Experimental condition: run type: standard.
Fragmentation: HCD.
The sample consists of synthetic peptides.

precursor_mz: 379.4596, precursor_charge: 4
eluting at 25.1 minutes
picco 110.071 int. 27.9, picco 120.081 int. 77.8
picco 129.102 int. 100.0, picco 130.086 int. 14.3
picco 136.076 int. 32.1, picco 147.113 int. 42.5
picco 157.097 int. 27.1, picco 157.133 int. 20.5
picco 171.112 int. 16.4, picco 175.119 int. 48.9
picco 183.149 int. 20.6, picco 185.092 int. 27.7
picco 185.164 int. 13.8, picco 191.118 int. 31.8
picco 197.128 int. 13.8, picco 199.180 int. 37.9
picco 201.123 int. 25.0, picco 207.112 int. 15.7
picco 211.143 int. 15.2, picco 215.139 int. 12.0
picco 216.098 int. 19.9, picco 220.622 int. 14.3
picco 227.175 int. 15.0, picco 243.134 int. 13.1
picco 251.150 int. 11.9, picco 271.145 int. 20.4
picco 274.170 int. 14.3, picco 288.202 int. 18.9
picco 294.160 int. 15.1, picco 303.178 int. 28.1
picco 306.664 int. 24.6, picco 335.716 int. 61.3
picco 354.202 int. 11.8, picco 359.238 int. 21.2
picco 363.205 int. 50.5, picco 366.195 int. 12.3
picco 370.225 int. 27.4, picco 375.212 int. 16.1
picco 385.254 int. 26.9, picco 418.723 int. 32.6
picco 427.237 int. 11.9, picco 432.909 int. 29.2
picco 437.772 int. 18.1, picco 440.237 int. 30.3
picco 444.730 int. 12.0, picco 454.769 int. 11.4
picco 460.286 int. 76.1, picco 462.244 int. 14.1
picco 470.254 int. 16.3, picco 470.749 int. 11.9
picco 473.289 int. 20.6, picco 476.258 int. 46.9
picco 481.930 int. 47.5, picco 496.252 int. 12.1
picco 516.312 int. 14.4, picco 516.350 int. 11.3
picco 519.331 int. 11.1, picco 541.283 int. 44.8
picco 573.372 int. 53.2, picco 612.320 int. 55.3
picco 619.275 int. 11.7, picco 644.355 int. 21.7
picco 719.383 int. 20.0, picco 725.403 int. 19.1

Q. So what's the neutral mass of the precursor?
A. That works out to 1513.809 Da: (m/z − 1.00728) × 4.

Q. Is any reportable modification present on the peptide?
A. None.

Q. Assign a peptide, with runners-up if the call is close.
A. AFRISSQLATHQR (very high)

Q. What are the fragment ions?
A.
imm. H	110.071
imm. F	120.081
y1	175.119
a2	191.118
y3++	220.622
y4++	271.145
y2	303.178
y5++	306.664
y6-H2O++	354.202
y6++	363.205
b3	375.212
y7-NH3++	418.723
y7++	427.237
y11+++	432.909
y3	440.237
y8++	470.749
y12+++	481.930
y4	541.283
y5	612.320
b6-H2O	644.355
y6	725.403